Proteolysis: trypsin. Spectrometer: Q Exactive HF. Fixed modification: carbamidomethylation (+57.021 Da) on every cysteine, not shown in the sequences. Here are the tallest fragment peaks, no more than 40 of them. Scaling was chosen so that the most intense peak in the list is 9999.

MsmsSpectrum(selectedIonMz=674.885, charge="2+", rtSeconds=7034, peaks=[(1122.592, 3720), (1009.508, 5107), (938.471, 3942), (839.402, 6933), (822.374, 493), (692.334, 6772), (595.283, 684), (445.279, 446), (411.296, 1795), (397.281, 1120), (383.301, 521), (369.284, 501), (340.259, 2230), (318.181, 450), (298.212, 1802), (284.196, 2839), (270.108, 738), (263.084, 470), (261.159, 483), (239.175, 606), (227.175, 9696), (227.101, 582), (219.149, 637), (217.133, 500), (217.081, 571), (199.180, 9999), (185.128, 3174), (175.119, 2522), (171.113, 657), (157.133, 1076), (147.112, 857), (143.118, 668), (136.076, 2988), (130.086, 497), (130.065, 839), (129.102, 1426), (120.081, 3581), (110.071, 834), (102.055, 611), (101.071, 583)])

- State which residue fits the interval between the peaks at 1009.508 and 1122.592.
  gap=113.084; residue=leucine or isoleucine (L/I); residue mass=113.084

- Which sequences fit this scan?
  1. LIIAVFPSFGER (almost certain)

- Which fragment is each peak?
  102.06 -> immonium E, 120.08 -> immonium F, 143.12 -> int AV-CO, 157.13 -> int IA-CO, 171.11 -> int AV, 175.12 -> y1, 185.13 -> int IA, 199.18 -> a2, 227.18 -> b2, 284.20 -> int IAV, 298.21 -> int IIA, 318.18 -> int AVF, 340.26 -> b3, 383.30 -> a4, 397.28 -> int IIAV, 411.30 -> b4, 595.28 -> y5, 692.33 -> y6, 822.37 -> y7-NH3, 839.40 -> y7, 938.47 -> y8, 1009.51 -> y9, 1122.59 -> y10

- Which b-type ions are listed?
  b2, b3 and b4.

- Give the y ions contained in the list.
  y1, y5, y6, y7, y8, y9 and y10.

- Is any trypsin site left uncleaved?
  No missed sites.